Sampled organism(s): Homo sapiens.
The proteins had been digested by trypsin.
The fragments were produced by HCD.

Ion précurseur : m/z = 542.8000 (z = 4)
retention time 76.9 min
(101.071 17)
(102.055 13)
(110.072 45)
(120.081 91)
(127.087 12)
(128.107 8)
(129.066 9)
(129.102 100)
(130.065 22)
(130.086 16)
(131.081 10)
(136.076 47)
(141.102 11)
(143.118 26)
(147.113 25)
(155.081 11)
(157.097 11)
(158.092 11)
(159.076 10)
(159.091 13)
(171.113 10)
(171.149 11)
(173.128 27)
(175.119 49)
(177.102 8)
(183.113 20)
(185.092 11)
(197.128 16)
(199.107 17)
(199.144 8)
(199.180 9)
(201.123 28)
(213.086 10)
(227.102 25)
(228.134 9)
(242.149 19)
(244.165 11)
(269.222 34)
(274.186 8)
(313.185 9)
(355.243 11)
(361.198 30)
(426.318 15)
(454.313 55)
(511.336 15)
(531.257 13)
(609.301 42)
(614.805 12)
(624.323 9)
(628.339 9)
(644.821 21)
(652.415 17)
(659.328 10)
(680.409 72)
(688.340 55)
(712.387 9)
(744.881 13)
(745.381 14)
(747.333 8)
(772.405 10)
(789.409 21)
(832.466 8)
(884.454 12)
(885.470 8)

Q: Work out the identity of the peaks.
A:
y(1) 175.12
y(2) 361.20
y(5) 747.33
y(8)²⁺ 531.26
y(10)²⁺ 609.30
y(11)²⁺ 644.82
y(12)²⁺ 688.34
y(13)²⁺ 744.88
b(3) 355.24
b(4) 454.31
b(6) 680.41
y(1)-NH3 158.09
b(2)-NH3²⁺ 120.08
a(4) 426.32
a(6) 652.42
internal AGV 228.13
immonium Q 101.07
immonium E 102.06
immonium W 159.09
y(13)²⁺ 13C 745.38

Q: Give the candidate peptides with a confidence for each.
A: RVVVPELSAGVASRQEEWR
How sure: 90%

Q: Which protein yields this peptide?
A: PH-interacting protein (PHIP, Q8WWQ0), residues 722 to 740.

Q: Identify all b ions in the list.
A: b3, b4 and b6.

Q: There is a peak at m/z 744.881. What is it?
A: m/z: 744.881 | Ion: y(13)²⁺ | Description: the last 13 residues (LSAGVASRQEEWR), charge 2+

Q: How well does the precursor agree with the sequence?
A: We calculate m/z 542.7947, so the error is +9.7 ppm.